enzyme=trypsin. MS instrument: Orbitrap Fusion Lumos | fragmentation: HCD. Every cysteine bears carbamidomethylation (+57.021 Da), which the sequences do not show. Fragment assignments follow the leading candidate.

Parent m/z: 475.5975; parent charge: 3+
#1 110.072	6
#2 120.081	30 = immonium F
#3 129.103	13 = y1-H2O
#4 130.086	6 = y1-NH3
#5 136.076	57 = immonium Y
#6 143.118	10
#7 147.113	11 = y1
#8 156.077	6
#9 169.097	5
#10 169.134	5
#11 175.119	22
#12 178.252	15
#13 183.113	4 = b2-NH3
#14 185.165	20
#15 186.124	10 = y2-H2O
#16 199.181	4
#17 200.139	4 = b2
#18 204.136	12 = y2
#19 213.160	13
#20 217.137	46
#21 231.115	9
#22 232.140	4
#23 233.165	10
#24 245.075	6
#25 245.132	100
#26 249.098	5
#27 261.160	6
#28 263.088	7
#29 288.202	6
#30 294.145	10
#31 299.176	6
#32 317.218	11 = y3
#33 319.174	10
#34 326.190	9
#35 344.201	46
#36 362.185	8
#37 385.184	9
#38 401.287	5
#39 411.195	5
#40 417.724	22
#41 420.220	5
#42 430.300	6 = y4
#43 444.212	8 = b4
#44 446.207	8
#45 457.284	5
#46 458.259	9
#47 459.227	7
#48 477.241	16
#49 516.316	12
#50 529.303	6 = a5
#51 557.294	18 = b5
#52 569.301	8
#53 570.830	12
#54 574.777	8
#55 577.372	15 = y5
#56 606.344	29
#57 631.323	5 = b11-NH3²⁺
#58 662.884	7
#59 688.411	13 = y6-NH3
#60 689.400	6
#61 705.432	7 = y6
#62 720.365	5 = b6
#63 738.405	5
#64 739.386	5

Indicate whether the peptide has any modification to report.
No, none to report.

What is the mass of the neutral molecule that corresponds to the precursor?
1423.771 Da. Working: subtract the proton mass 1.00728 from the m/z, then multiply by 3.

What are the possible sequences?
KADEIYQFLLGK (prob. 99%)

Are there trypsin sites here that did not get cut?
Missed cleavage count: 1; located after K1.

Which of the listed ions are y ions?
y1, y2, y3, y4, y5 and y6.